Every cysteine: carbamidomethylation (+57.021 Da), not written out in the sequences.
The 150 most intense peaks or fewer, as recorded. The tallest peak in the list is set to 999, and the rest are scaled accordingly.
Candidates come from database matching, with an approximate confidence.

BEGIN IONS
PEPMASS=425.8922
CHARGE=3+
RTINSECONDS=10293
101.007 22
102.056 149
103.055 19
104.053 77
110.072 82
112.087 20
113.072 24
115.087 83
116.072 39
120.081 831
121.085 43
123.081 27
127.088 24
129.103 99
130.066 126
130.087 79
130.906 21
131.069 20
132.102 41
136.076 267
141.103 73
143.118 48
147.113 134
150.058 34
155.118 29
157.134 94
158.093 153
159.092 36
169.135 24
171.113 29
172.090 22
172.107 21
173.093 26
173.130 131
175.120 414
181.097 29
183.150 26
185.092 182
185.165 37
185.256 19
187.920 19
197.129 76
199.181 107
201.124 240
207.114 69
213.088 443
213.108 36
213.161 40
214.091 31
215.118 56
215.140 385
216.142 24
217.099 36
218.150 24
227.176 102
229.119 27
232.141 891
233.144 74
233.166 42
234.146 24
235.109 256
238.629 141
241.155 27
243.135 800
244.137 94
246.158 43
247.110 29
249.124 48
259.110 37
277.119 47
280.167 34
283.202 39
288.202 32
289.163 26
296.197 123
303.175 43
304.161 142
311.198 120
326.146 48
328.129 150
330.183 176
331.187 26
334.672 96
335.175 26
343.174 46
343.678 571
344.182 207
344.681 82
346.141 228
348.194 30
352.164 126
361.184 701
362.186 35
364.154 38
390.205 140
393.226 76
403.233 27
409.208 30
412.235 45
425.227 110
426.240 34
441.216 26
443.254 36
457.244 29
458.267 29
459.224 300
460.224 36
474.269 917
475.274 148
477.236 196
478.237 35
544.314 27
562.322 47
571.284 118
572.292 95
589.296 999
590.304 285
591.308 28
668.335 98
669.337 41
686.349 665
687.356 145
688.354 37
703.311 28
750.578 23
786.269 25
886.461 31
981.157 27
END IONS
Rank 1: IEFSLPDLEGR
Estimated probability: 0.99
PTMs: none | Elemental formula: C57H90N14O19 | Calculated mass: 1274.6507 Da | Precursor mass error: +3.2 ppm | Species: Homo sapiens | Precursor neutral mass: 1274.655 Da
Fragment assignments: 102.06 = imm(E); 112.09 = imm(R-NH3); 120.08 = imm(F); 121.09 = imm(F) 13C; 158.09 = y1-NH3; 172.09 = y3-H2O^2+; 173.13 = int(SL-CO); 175.12 = y1; 181.10 = y3^2+; 185.09 = int(PD-CO); 201.12 = int(SL); 207.11 = int(FS-CO); 213.09 = int(PD); 214.09 = int(PD) 13C; 215.14 = a2; 216.14 = a2 13C; 217.10 = int(FS-H2O); 229.12 = int(DL); 232.14 = y2; 233.14 = y2 13C; 234.15 = y2 13C2; 235.11 = int(FS); 243.14 = b2; 244.14 = b2 13C; 249.12 = int(EF-CO); 259.11 = int(EF-H2O); 277.12 = int(EF); 330.18 = int(FSL-H2O); 331.19 = int(FSL-H2O) 13C; 334.67 = y6-H2O^2+; 335.18 = y6-H2O^2+ 13C; 343.17 = y3-H2O; 343.68 = y6^2+; 344.18 = y6^2+ 13C; 344.68 = y6^2+ 13C2; 346.14 = int(EFS-H2O); 348.19 = int(FSL); 361.18 = y3; 362.19 = y3 13C; 364.15 = int(EFS); 390.21 = b3; 457.24 = y4-NH3; 459.22 = b4-H2O; 460.22 = b4-H2O 13C; 474.27 = y4; 475.27 = y4 13C; 477.24 = b4; 478.24 = b4 13C; 571.28 = y5-H2O; 589.30 = y5; 590.30 = y5 13C; 591.31 = y5 13C2; 668.34 = y6-H2O; 669.34 = y6-H2O 13C; 686.35 = y6; 687.36 = y6 13C; 688.35 = y6 13C2; 886.46 = y8

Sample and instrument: Organism(s): Homo sapiens. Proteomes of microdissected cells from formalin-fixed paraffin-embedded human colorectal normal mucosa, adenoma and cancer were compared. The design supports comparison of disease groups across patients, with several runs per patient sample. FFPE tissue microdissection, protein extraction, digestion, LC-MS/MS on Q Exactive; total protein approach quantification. Sample conditions: material: colorectal tissue, microdissected cells (FFPE); clinical group: cancer. Cleavage enzyme: trypsin. Precursors were fragmented using HCD.